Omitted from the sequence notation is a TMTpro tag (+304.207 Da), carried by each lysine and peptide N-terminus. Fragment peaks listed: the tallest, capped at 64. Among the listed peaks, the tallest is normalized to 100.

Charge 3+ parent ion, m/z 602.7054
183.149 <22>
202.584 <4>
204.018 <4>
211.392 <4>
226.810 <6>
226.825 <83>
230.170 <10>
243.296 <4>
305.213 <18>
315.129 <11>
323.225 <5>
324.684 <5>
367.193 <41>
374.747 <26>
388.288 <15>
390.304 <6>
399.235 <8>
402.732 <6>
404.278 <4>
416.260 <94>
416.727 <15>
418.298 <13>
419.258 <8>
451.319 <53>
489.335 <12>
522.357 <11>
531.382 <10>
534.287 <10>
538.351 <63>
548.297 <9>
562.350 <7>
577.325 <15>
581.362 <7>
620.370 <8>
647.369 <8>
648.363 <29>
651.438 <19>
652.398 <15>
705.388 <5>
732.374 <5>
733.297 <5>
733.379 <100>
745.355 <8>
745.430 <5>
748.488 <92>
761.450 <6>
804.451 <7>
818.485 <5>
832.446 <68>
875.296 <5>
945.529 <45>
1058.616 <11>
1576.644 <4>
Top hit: NGQEVLIPLSK
ID confidence: 99%
PTMs: only the fixed ones; Molecular formula: C69[13C]14H142N16[15N]4O23; Monoisotopic mass: 1805.0908 Da; Mass error: +2.0 ppm; Explained intensity: 50%; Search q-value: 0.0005; Source protein: Aerobactin siderophore biosynthesis protein iucA (iucA, Q6MMQ0); Organism: Bdellovibrio bacteriovorus
Fragment annotation:
305.213,tag ion
315.129,int. GQE
374.747,y4^2+
419.258,b1
451.319,y1
538.351,y2
651.438,y3
705.388,a4
733.379,b4
748.488,y4
804.451,a5
832.446,b5
945.529,b6
1058.616,b7

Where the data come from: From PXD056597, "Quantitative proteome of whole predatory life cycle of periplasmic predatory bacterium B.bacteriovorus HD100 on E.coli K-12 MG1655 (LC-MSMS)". The sample was taken from Bdellovibrio bacteriovorus HD100. Digestion was done with trypsin. The spectra were recorded on Orbitrap Fusion Lumos.